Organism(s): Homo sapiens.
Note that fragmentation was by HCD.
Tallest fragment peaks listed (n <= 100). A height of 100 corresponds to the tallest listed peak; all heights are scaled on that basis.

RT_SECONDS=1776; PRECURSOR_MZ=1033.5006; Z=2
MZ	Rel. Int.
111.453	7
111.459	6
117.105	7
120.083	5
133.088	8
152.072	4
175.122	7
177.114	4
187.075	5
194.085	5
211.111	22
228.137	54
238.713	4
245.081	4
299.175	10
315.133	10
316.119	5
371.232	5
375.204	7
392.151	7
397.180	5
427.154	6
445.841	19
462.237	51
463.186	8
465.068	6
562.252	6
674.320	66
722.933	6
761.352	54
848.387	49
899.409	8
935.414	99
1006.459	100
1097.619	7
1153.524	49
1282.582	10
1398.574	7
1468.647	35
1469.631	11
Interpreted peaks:
mz,ion
120.083,imm. F
175.122,y1
228.137,int. VQ
299.175,int. VQA
375.204,y3
462.237,y4
674.320,y6
761.352,y7
848.387,y8
935.414,y9
1006.459,y10
1153.524,y11
1282.582,y12
Candidate: LSRVQAEEFASSSPDSAER (firm)
PTMs: none; Formula: C85H136N26O34; Error: +7.5 ppm; Intensity explained: 71%; Bonds covered: 10 of 18; Order not fixed by the main ion series: L1-E7, P14-D15, A17-E18